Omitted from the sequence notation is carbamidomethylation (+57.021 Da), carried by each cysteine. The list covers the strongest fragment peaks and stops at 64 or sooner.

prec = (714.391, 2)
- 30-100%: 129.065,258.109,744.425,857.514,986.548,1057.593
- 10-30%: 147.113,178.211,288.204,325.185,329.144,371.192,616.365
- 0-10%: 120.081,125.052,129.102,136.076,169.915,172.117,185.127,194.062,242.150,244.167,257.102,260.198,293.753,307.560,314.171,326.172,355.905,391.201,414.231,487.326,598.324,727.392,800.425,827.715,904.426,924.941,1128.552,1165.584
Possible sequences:
1) GAELAELQEQVIK, 99%
Mods: none | Intensity explained: 70% | Cleavages seen: 10 of 12
Matched peaks: y9 = 1057.593; y8 = 986.548; b3 = 258.109; y7 = 857.514; b2 = 129.065; y6 = 744.425; y1 = 147.113; b4 = 371.192; y5 = 616.365; y6-NH3 = 727.392; y2 = 260.198; y4 = 487.326; int LQ = 242.150; y1-H2O = 129.102; int AEL = 314.171; int LA = 185.127

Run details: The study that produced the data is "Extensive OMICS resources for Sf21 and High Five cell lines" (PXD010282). Species listed for the study: Spodoptera frugiperda and Trichoplusia ni. Experimental condition: strain: High Five; material: cells; extract: tryptic peptides, high pH reversed-phase prefractionated; method: MaxQuant Andromeda peak list, HCD FTMS. Cleavage enzyme: trypsin. Note that fragments of known charge are reported as if singly charged.